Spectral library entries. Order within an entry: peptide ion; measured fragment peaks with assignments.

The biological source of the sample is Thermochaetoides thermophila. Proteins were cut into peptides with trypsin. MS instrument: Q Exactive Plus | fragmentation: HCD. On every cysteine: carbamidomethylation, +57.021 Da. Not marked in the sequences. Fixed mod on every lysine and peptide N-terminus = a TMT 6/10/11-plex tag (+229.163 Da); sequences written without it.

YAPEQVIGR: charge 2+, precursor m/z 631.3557
[112.087 4] = imm. R-NH3
[158.092 5] = y1-NH3
[173.149 4]
[173.462 9]
[173.472 10]
[175.119 19] = y1
[175.156 4]
[176.159 9]
[188.159 7]
[215.113 8] = y2-NH3
[230.170 82] = cleaved tag
[232.140 9] = y2
[328.197 6] = y3-NH3
[331.217 5]
[345.224 4] = y3
[345.686 5]
[354.200 4]
[355.161 9] = internal PEQ
[359.212 7]
[365.237 16] = a1
[376.275 5]
[393.232 36] = b1
[409.715 7]
[416.234 5]
[433.296 8]
[436.275 11] = a2
[444.292 5] = y4
[454.228 8] = internal PEQV
[464.269 41] = b2
[487.307 5]
[515.301 16]
[532.366 4]
[572.351 18] = y5
[622.851 5]
[628.386 12]
[633.412 10]
[662.370 4] = a4
[690.365 27] = b4
[729.432 10]
[746.498 8]
[781.420 4] = y7-NH3
[790.425 5] = a5
[798.446 50] = y7
[810.491 3]
[818.423 52] = b5
[828.502 8]
[869.482 47] = y8
[889.498 8] = a6
[902.587 8]
[917.491 33] = b6
[1030.577 9] = b7
[1031.633 16]
[1032.538 30]
[1056.611 4]
[1086.549 4]
[1087.554 8]
[1088.583 5]
[1089.564 7]
[1102.664 14]
[1103.562 14]
[1103.663 27]
[1104.569 91]
[1106.586 84]
[1107.588 100]
Chance of being right: 99%

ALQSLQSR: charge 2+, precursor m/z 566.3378
[110.071 8]
[112.087 8] = imm. R-NH3
[158.092 11] = y1-NH3
[173.463 7]
[173.472 7]
[175.118 32] = y1
[201.086 5]
[230.170 48] = cleaved tag
[245.124 16] = y2-NH3
[248.180 15]
[262.150 6] = y2
[273.212 14] = a1
[301.206 28] = b1
[306.188 5]
[334.171 7]
[355.172 5]
[356.155 6]
[357.710 21]
[362.731 4]
[373.181 7] = y3-NH3
[376.275 15]
[414.290 18] = b2
[473.327 26]
[477.322 15]
[494.297 6]
[503.293 4] = y4
[518.761 4]
[542.350 26] = b3
[544.368 4]
[545.326 4]
[551.332 8]
[557.332 30] = parent-H2O++
[578.341 12]
[578.843 12]
[590.325 15] = y5
[590.405 5]
[601.387 4] = a4
[611.370 10] = b4-H2O
[613.860 13]
[614.361 15]
[629.381 48] = b4
[661.447 4]
[678.381 18]
[678.882 30]
[703.383 5]
[703.714 4]
[713.900 7]
[714.402 10]
[714.471 9] = a5
[718.382 22] = y6
[724.453 9] = b5-H2O
[742.466 41] = b5
[749.924 5]
[831.467 36] = y7
[842.526 4] = a6
[870.523 26] = b6
[902.504 29]
[956.523 6]
[957.553 11] = b7
[959.528 8]
[973.541 32]
[974.540 100]
[976.551 72]
[977.549 94]
Chance of being right: 99%

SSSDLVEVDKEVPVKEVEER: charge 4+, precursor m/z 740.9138
[173.465 18]
[175.118 27] = y1
[230.170 35] = cleaved tag
[248.180 11]
[304.161 53] = y2
[343.253 6]
[376.275 7]
[490.316 7]
[532.270 8] = y4
[600.692 67] = y11+++
[606.292 36] = b4
[607.850 22] = y8++
[642.401 5]
[657.386 14] = y9++
[672.058 19] = y13+++
[701.401 6] = internal EVDK
[709.446 7]
[715.071 5] = y14+++
[719.376 29] = b5
[723.400 5]
[723.650 5]
[733.666 9]
[736.411 11] = parent-H2O++++
[736.662 26] = parent-NH3++++
[736.914 22] = parent-NH3++++ isotope
[749.461 5]
[767.447 5] = b15+++
[783.408 6]
[785.788 19] = y16+++
[810.460 15] = b16+++
[818.445 17] = b6
[821.971 6]
[822.975 7]
[824.445 25] = b11++
[830.444 5]
[843.486 9] = b17+++
[873.982 16] = b12++
[877.169 8]
[880.502 7]
[882.148 9] = y19+++
[886.167 9]
[886.498 58] = b18+++
[891.514 5]
[900.534 9] = y11++
[911.162 17]
[920.178 6]
[929.169 8]
[929.508 48] = b19+++
[934.841 29]
[935.175 100]
[947.486 18] = b7
[958.044 6] = y12++
[958.546 8] = y12++ isotope
[981.553 5]
[990.583 6]
[1007.581 7] = y13++
[1008.086 10] = y13++ isotope
[1072.096 10] = y14++
[1137.637 8]
[1161.582 26] = b9
[1214.694 14] = y8
[1323.696 12]
[1325.787 17]
[1326.771 13]
Chance of being right: 99%

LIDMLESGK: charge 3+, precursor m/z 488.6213
[102.055 6] = imm. E
[104.053 9] = imm. M
[145.061 2] = internal SG
[171.076 3]
[173.470 3]
[181.060 1]
[199.071 3]
[215.139 2] = internal LE-CO
[217.152 3] = y2++
[230.170 10] = cleaved tag
[243.133 3] = internal LE
[260.668 4] = y3++
[307.178 3]
[315.258 3] = a1
[343.253 7] = b1
[376.275 14] = y1
[428.343 1] = a2
[432.293 2]
[433.296 41] = y2
[456.337 6] = b2
[473.364 1]
[499.378 1]
[502.317 2] = y3-H2O
[519.326 2]
[520.328 64] = y3
[530.311 1]
[570.362 4]
[571.364 100] = b3
[596.396 2]
[613.349 2]
[631.360 15] = y4-H2O
[648.367 1]
[649.371 33] = y4
[674.410 6] = a4
[701.404 3]
[702.404 83] = b4
[762.454 2] = y5
[787.494 5] = a5
[815.489 22] = b5
[916.536 1] = a6
[944.533 4] = b6
Chance of being right: 99%

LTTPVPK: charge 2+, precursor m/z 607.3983
[110.071 4]
[173.149 8]
[173.463 17]
[173.472 11]
[175.118 3]
[175.155 4]
[176.159 5]
[186.152 3]
[188.159 4]
[230.170 84] = cleaved tag
[248.180 9]
[315.258 21] = a1
[319.209 4]
[343.253 34] = b1
[359.212 5]
[376.274 14] = y1
[377.238 3] = y5-NH3++
[378.241 6]
[400.274 5]
[433.296 9]
[444.301 18] = b2
[458.280 49]
[473.327 100] = y2
[501.319 6]
[517.354 5] = a3
[527.340 6] = b3-H2O
[531.318 3]
[545.349 32] = b3
[572.395 3] = y3
[576.385 3]
[585.386 15]
[586.354 3]
[586.856 62]
[590.320 3]
[598.395 6] = parent-H2O++
[598.897 7] = parent-H2O++ isotope
[599.360 5]
[599.846 20]
[669.448 43] = y4
[684.425 3]
[713.474 9] = a5
[740.449 5]
[741.469 26] = b5
[757.475 47]
[759.064 3]
[770.497 12] = y5
[782.463 7]
[795.982 4]
[796.486 4]
[797.440 3]
[831.925 4]
[871.544 23] = y6
[872.505 8]
[873.529 3]
[984.637 6]
[985.582 13]
[1015.587 3]
[1017.590 7]
[1018.592 9]
[1040.603 3]
[1056.666 18]
[1057.644 22]
[1058.678 29]
[1059.672 41]
Chance of being right: 99%

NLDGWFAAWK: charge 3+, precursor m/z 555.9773
[115.086 2] = internal AA-CO
[120.080 82] = imm. F
[132.080 3]
[143.081 2] = internal AA
[159.091 49] = imm. W
[173.092 9]
[173.466 6]
[187.086 7]
[191.118 4] = internal FA-CO
[219.112 6] = internal FA
[230.128 4] = internal AW-CO
[230.170 12] = cleaved tag
[244.109 4] = internal GW
[248.180 2]
[258.123 3] = internal AW
[273.167 16] = y2-NH3++
[281.680 5] = y2++
[344.212 5] = b1
[375.271 3]
[376.275 71] = y1
[385.212 10]
[394.218 10]
[399.210 4]
[408.215 7]
[447.312 4]
[457.296 7] = b2
[481.749 2]
[534.344 3]
[545.327 2] = y2-NH3
[553.942 2]
[561.353 3]
[562.354 83] = y2
[572.323 26] = b3
[628.337 2]
[629.344 57] = b4
[632.393 2]
[633.391 57] = y3
[646.372 4]
[647.915 2]
[683.433 4]
[686.365 4]
[691.392 2]
[692.342 3]
[692.394 3]
[698.366 8]
[704.428 39] = y4
[735.382 2]
[779.376 2]
[787.429 36] = a5
[790.467 3]
[791.467 5]
[797.415 2] = b5-H2O
[805.440 5]
[814.423 4]
[815.424 100] = b5
[833.434 15]
[851.497 7] = y5
[871.472 2]
[934.496 5] = a6
[938.536 3]
[949.478 2]
[962.492 21] = b6
[1033.529 12] = b7
[1104.567 8] = b8
Chance of being right: 99%